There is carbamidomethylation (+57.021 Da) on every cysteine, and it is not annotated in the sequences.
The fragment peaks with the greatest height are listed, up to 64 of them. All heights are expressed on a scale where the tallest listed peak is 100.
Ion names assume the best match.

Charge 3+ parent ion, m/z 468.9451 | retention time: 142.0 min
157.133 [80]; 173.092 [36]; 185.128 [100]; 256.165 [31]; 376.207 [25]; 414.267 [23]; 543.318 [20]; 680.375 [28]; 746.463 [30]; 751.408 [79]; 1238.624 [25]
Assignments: y4 = 414.267, y5 = 543.318, y6 = 680.375, y7 = 751.408, y7²⁺ = 376.207, b2 = 173.092, int(AL-CO) = 157.133, int(AL) = 185.128, int(ALA) = 256.165
Putative peptide: TALALALAHELGPK [90%]
Modified residues: none; Molecular formula: C64H109N17O18; Explained intensity: 88%; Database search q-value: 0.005; Observed mass: 1403.813 Da

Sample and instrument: Sample conditions: organism: marine phytoplankton community (marine metagenome); material: seawater particulate biomass on GFF filter; setting: coastal Antarctic surface ocean, shipboard incubation. Enzyme: trypsin. The instrument in this experiment was Orbitrap Fusion.